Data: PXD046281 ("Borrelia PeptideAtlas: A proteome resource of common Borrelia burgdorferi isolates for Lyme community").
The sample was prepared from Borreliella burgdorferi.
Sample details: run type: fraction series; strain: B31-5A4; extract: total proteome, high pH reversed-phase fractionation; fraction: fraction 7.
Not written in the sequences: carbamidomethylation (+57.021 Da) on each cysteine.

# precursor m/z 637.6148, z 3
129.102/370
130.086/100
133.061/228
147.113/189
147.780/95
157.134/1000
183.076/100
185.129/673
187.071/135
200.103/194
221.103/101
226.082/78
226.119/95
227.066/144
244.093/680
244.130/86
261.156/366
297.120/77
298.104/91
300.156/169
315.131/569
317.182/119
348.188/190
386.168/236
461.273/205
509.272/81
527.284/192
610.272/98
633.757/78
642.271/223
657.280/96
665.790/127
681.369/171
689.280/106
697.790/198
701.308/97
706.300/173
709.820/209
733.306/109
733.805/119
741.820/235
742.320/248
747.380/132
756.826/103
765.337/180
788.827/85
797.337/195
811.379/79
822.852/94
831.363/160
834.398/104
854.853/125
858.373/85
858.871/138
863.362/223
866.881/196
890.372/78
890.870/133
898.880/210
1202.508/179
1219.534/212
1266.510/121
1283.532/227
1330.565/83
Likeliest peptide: IADQAQYN[Deamidated]Q[Deamidated]M[Oxidation]HMLSNK at M+1
Reliability: tentative
Alternative assignments: IADQAQYN[Deamidated]Q[Deamidated]MHM[Oxidation]LSNK at M+1 [doubtful]; IADQ[Deamidated]AQYN[Deamidated]Q[Deamidated]MHM[Oxidation]LSNK [doubtful]
Neutral mass: 1909.823 Da (M+1 peak)
Peak identities (first sequence):
129.102/370 <y1-H2O>
130.086/100 <y1-NH3>
133.061/228 <unknown>
147.113/189 <y1>
147.780/95 <unknown>
157.134/1000 <a2>
183.076/100 <unknown>
185.129/673 <b2>
187.071/135 <int(AD)>
200.103/194 <int(QA)>
221.103/101 <unknown>
226.082/78 <unknown>
226.119/95 <unknown>
227.066/144 <unknown>
244.093/680 <int(DQ)>
244.130/86 <y2-NH3>
261.156/366 <y2>
297.120/77 <unknown>
298.104/91 <unknown>
300.156/169 <b3>
315.131/569 <int(ADQ)>
317.182/119 <unknown>
348.188/190 <y3>
386.168/236 <int(ADQA)>
461.273/205 <y4>
509.272/81 <unknown>
527.284/192 <unknown>
610.272/98 <y10-CH4SO²⁺>
633.757/78 <y10-NH3²⁺>
642.271/223 <y10²⁺>
657.280/96 <unknown>
665.790/127 <unknown>
681.369/171 <unknown>
689.280/106 <unknown>
697.790/198 <y11-NH3²⁺>
701.308/97 <unknown>
706.300/173 <y11²⁺>
709.820/209 <y12-CH4SO²⁺>
733.306/109 <y12-NH3²⁺>
733.805/119 <y12-NH3²⁺ M+1>
741.820/235 <y12²⁺>
742.320/248 <y12²⁺ M+1>
747.380/132 <unknown>
756.826/103 <unknown>
765.337/180 <unknown>
788.827/85 <unknown>
797.337/195 <y13-NH3²⁺>
811.379/79 <unknown>
822.852/94 <unknown>
831.363/160 <y14-CH4SO²⁺>
834.398/104 <unknown>
854.853/125 <y14-NH3²⁺>
858.373/85 <unknown>
858.871/138 <unknown>
863.362/223 <y14²⁺>
866.881/196 <y15-CH4SO²⁺>
890.372/78 <y15-NH3²⁺>
890.870/133 <y15-NH3²⁺ M+1>
898.880/210 <y15²⁺>
1202.508/179 <unknown>
1219.534/212 <y10-CH4SO>
1266.510/121 <y10-NH3>
1283.532/227 <y10>
1330.565/83 <unknown>